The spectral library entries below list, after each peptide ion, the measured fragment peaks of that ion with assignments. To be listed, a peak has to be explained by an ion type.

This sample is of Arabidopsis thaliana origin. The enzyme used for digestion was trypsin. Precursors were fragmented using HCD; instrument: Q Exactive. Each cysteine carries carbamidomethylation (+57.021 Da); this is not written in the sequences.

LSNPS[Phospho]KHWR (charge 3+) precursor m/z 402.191
173.128 30 a2
175.119 5 y1
201.123 23 b2
202.082 12 int(SN)
297.154 5 b3-H2O
313.680 4 y4²⁺
348.190 13 y5-H3PO4²⁺
361.198 9 y2
369.533 61 parent-H3PO4³⁺
396.189 6 parent-H2O³⁺
396.716 50 y6-H3PO4²⁺
445.702 17 y6²⁺
453.738 36 y7-H3PO4²⁺
494.216 6 y7-NH3²⁺
497.254 100 y8-H3PO4²⁺
502.725 13 y7²⁺
546.242 33 y8²⁺
626.352 7 y4
695.375 7 y5-H3PO4
792.428 22 y6-H3PO4
How sure: 99%

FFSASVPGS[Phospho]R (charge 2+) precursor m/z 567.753
120.081 100 immonium F
175.119 7 y1
267.149 97 a2
295.144 39 b2
364.166 10 b3-H2O
382.176 11 b3
398.215 57 y4-H3PO4
435.204 6 b4-H2O
496.192 29 y4
497.284 9 y5-H3PO4
584.313 25 y6-H3PO4
595.261 7 y5
655.352 19 y7-H3PO4
682.290 17 y6
742.384 87 y8-H3PO4
753.325 9 y7
840.362 47 y8
How sure: 99%